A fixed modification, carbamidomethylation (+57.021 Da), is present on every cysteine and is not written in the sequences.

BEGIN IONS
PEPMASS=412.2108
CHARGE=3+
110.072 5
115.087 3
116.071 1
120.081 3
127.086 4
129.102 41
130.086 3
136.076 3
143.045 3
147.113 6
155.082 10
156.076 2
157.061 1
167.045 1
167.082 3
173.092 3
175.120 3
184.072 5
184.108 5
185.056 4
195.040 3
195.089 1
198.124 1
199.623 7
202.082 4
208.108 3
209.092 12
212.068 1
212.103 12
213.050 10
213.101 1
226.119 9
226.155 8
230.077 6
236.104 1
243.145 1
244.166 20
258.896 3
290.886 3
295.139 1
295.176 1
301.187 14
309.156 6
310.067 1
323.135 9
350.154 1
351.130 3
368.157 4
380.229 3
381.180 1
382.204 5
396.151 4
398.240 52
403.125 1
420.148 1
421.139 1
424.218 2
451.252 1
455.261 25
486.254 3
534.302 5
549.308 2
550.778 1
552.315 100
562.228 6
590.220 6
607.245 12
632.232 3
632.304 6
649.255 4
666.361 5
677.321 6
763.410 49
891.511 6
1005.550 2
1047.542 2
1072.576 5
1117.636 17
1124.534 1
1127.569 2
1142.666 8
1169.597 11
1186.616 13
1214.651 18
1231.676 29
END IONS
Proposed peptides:
#1 NDNKPNPGPGPK (99%)
Modifications: none
Matched intensity: 59%
From protein: E3 ubiquitin-protein ligase (LOC118264759, A0A2H1VK71)
Position in protein: 282-293
Observed mass: 1233.611 Da
Residues the ladder does not order: N1-D2
Ion assignments:
internal PG-CO: 127.09
y1-H2O: 129.10
y1-NH3: 130.09
y1: 147.11
internal PG: 155.08
internal PN-CO: 184.11
y4 2+: 199.62
a2: 202.08
b2-H2O: 212.07
internal PN: 212.10
b2-NH3: 213.05
y2-H2O: 226.16
b2: 230.08
internal NK: 243.15
y2: 244.17
y3: 301.19
internal PNP: 309.16
y4-H2O: 380.23
y4: 398.24
y5: 455.26
y6: 552.32
y7: 666.36
y8: 763.41
y9: 891.51
y10: 1005.55

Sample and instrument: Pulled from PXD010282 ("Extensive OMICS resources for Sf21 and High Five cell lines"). Species in the dataset: Spodoptera frugiperda and Trichoplusia ni. Sample conditions: strain: Sf21; material: cells; extract: tryptic peptides, high pH reversed-phase prefractionated; method: MaxQuant Andromeda peak list, HCD FTMS. Cleavage enzyme: trypsin. Fragment m/z values are singly charged equivalents where a charge could be assigned, and as recorded otherwise.